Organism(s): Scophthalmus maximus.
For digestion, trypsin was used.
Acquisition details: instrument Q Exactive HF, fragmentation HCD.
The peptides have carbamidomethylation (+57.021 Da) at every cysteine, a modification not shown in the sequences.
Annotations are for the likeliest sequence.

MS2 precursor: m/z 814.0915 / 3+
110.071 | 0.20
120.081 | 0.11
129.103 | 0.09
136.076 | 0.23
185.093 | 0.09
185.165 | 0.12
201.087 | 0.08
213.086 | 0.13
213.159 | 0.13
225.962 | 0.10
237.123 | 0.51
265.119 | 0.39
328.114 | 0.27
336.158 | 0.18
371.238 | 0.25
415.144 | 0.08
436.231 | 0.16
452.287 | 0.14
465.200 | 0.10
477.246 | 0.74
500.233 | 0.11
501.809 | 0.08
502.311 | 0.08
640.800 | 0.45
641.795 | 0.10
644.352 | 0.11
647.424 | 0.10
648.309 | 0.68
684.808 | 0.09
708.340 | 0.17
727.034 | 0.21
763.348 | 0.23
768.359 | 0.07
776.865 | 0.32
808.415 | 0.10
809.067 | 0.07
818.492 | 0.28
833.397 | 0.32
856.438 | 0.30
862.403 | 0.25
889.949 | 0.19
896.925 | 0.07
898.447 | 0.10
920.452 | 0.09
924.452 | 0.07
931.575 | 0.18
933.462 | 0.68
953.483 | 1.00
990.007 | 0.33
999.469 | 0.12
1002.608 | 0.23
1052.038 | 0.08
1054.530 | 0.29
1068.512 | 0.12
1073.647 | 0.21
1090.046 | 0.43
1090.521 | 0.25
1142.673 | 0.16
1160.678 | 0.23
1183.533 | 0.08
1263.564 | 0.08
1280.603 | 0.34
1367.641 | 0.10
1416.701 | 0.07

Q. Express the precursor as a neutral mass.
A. Multiplying (m/z − 1.00728) by 3 gives a neutral mass of 2439.253 Da.

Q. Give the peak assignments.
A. y3 371.238 | y5 644.352 | y7 856.438 | y8 953.483 | y8 2+ 477.246 | y9 1068.512 | y10 1183.533 | y11 1280.603 | y11 2+ 640.800 | b2 213.159 | b6 647.424 | b8 818.492 | b9 931.575 | b10 1002.608 | b10 2+ 501.809 | b11 1073.647 | b12 1160.678 | y11-NH3 1263.564 | b12-H2O 1142.673 | b18-H2O 2+ 889.949 | a2 185.165 | p-NH3 3+ 808.415 | int. SP 185.093 | int. PD 213.086 | int. PDD 328.114 | int. SPDD 415.144 | imm H 110.071 | b10 2+ iso1 502.311

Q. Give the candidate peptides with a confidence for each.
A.
#1 VIILHAGNLAASPDDPPDSWPVR, probability 0.99